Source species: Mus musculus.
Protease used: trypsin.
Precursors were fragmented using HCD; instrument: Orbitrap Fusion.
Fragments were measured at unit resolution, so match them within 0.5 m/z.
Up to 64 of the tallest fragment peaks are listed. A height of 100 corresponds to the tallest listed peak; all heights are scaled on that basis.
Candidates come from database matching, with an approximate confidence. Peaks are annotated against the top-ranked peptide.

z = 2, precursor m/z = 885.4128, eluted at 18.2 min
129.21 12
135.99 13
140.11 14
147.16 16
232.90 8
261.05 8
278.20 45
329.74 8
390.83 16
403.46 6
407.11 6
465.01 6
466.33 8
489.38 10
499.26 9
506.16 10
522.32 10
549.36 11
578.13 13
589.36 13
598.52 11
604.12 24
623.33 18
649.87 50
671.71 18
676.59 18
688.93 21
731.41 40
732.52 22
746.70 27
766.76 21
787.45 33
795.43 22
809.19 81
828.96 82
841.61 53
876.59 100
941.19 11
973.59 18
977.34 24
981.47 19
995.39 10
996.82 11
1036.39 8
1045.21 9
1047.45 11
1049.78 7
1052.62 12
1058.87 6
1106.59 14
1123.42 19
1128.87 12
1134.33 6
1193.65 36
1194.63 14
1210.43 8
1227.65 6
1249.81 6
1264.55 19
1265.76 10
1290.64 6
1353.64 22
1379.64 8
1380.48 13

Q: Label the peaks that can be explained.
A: 147.16 = y1 +K | 403.46 = y3 +KK | 604.12 = y5 +SN | 977.34 = y8 +EED | 489.38 = y8²⁺ | 1106.59 = y9 +E | 1193.65 = y10 +S | 1264.55 = y11 +A | 1379.64 = y12 +D | 746.70 = y13²⁺ +L | 278.20 = b2 +YN | 506.16 = b4 +LD | 499.26 = y4-H2O | 261.05 = b2-NH3 | 876.59 = p-H2O²⁺ | 1194.63 = y10+i

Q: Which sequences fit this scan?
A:
* YNLDASEEEDSNKKK (confidence 0.99)

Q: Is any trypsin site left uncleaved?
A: 2, namely after K13 and K14.

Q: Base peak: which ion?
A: That peak, m/z 876.59, is p-H2O²⁺: the whole peptide after loss of water.